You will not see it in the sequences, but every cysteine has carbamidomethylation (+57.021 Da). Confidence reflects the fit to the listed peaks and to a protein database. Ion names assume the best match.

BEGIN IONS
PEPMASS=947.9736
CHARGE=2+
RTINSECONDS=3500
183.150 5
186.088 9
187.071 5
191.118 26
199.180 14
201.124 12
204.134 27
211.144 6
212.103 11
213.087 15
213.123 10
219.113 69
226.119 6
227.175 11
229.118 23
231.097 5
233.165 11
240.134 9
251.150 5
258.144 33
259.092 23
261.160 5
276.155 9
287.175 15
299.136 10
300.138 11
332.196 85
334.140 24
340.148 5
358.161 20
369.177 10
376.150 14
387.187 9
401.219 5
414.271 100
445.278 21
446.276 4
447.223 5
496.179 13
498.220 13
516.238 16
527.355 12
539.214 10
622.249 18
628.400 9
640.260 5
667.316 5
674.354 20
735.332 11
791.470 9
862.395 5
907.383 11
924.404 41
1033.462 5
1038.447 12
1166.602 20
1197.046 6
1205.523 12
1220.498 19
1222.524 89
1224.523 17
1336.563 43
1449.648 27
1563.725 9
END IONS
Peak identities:
414.27: y_4
924.40: b_9-NH3
258.14: b_3
204.13: y_2
358.16: int. VEE
1166.60: y_10
376.15: int. PDY
498.22: b_5-H2O
527.36: y_5
539.21: int. PDYY
369.18: b_4-H2O
628.40: y_6
387.19: b_4
240.13: b_3-H2O
791.47: y_7
640.26: int. PDYYT
340.15: int. VEE-H2O
Suggested sequence: SAVEEVNPDYYTLPLGK
Certainty: 0.99
Runners-up: nothing close
Modified residues: none | Formula: C86H131N19O29 | Calculated mass: 1893.9360 Da | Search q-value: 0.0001 | Organism: Leishmania mexicana
Looks chimeric with: AFIIINPSNPCGSNFSR (2+), giving b_2 219.11, b_3 332.20, b_4 445.28, y_6 667.32, y_9 1038.45, y_11 1222.52, y_12 1336.56, y_13 1449.65

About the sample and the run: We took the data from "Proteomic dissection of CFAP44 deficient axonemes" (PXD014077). The sample material stems from Leishmania mexicana MHOM/GT/2001/U1103. Recorded for this sample: strain: MHOM/GT/2001/U1103 Cas9 T7; material: flagellar skeletons (axonemes) of promastigotes; genotype: parental (Cas9 T7); extract: detergent- and salt-insoluble flagellar skeleton fraction. Cleavage enzyme: trypsin. Fragmentation was carried out by HCD, with Q Exactive as the instrument.